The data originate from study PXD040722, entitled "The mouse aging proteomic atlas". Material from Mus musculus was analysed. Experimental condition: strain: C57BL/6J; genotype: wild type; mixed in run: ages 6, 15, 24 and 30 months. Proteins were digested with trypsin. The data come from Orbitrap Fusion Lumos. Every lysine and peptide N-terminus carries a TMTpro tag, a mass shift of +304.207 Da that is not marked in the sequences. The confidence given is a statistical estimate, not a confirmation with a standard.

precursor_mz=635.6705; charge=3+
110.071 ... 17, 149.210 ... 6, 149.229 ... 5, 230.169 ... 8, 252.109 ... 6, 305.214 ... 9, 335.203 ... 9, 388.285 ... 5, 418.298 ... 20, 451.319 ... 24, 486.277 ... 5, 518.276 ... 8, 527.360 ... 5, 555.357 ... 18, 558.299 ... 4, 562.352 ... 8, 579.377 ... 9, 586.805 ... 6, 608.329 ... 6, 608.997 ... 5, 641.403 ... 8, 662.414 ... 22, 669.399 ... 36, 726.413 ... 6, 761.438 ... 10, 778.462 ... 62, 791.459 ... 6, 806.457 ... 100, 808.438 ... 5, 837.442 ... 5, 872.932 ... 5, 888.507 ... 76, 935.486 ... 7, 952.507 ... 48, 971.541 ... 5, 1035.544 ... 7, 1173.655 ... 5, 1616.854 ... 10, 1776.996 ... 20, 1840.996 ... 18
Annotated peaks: y1 +K 451.319, y2 +Q 579.377, y3 +M[Oxidation] 726.413, y5 +PE 952.507, b1 +I 418.298, b2 +H 555.357, b3 +N 669.399, b3(2+) 335.203, b4 +H 806.457, y2-NH3 562.352, y3-CH4SO 662.414, y4-CH4SO 791.459, y4-H2O 837.442, y5-CH4SO 888.507, y6-CH4SO 1035.544, b5-H2O 935.486, a2 527.360, a3 641.403, a4 778.462, internal HN 252.109, immonium H 110.071, intact tag 305.214
Candidates, best first: {"IHNHM[Oxidation]PEM[Oxidation]QK": 0.99}
PTMs: oxidation on M5 and oxidation on M8
Elemental formula: C69[13C]14H135N19[15N]4O23S2
Error: +0.2 ppm
Backbone bonds with an ion: 8 of 9
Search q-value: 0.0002
Protein match: Mitochondrial inner membrane protein OXA1L (Oxa1l, Q8BGA9)
Protein positions: 164-173
Species: Mus musculus
Measured neutral mass: 1903.990 Da
Order not fixed by the main ion series: P6-E7